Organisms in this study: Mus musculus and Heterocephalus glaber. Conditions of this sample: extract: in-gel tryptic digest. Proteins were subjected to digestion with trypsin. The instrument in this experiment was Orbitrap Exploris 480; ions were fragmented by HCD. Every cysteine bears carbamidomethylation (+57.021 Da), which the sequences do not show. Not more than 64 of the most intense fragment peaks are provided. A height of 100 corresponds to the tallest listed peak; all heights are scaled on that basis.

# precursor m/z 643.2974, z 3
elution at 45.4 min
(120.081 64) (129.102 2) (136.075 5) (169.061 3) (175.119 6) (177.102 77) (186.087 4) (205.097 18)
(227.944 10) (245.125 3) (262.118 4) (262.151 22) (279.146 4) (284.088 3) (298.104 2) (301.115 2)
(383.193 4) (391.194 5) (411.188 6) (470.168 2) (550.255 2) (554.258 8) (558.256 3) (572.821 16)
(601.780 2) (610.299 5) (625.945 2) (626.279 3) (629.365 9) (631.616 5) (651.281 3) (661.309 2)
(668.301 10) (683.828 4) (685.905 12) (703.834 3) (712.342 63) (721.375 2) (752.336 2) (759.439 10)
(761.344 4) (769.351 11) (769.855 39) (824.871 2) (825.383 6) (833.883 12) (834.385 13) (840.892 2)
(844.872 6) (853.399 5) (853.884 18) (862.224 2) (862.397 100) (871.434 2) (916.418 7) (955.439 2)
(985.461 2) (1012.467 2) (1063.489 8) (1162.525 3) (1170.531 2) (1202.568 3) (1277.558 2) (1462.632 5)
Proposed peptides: {"GFGQDGFRFFTNYESR": "99%"}
Mods: none | Monoisotopic mass: 1926.8649 Da | Mass error: +2.8 ppm | Explained intensity: 75% | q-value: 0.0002
Marked peaks:
* 175.119 = y1+
* 262.151 = y2+
* 391.194 = y3+
* 554.258 = y4+
* 668.301 = y5+
* 769.351 = y6+
* 916.418 = y7+
* 1063.489 = y8+
* 610.299 = y9++
* 683.828 = y10++
* 712.342 = y11++
* 769.855 = y12++
* 862.397 = y14++
* 205.097 = b2+
* 262.118 = b3+
* 1012.467 = b9+
* 245.125 = y2-NH3+
* 1202.568 = y9-NH3+
* 601.780 = y9-NH3++
* 703.834 = y11-NH3++
* 761.344 = y12-NH3++
* 853.399 = y14-H2O++
* 853.884 = y14-NH3++
* 824.871 = b14-H2O++
* 177.102 = a2+
* 186.087 = internal GQ
* 301.115 = internal GQD
* 120.081 = immonium F
* 136.075 = immonium Y